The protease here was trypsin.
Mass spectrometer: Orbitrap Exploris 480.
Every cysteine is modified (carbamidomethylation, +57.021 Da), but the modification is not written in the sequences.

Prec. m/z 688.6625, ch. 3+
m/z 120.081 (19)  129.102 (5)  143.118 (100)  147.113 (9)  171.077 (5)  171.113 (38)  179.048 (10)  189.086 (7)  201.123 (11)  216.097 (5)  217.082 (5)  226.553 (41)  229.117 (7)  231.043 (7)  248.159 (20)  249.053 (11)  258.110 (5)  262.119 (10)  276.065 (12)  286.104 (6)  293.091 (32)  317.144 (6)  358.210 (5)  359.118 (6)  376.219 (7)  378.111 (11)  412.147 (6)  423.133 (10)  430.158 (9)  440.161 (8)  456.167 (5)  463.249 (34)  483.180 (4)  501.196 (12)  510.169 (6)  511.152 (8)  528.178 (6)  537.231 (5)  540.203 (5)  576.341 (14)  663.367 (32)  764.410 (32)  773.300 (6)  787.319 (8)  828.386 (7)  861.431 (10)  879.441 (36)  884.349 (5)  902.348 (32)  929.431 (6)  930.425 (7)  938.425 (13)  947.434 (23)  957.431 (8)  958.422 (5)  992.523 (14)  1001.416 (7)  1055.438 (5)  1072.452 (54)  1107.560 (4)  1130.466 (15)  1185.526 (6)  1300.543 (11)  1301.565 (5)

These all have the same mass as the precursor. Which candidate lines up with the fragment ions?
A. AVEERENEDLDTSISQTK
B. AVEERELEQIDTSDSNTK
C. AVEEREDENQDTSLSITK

A, AVEERENEDLDTSISQTK. For the b and y ions, the match counts are 17 for A, 4 for B and 7 for C.

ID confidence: very strong
What each peak is:
ion	m/z
y1-H2O+	129.102
a2+	143.118
y1+	147.113
int. TS-H2O	171.077
b2+	171.113
int. TS	189.086
int. SI	201.123
int. SQ	216.097
int. DT	217.082
int. VE	229.117
y2+	248.159
int. SQT	317.144
y3-H2O+	358.210
int. NED	359.118
y3+	376.219
y4+	463.249
y5+	576.341
y6+	663.367
y7+	764.410
b7+	828.386
y8-H2O+	861.431
y8+	879.441
a8+	929.431
y16-H2O++	938.425
y16++	947.434
b8+	957.431
y9+	992.523
b9-NH3+	1055.438
b9+	1072.452
y10+	1107.560
b10+	1185.526
b11+	1300.543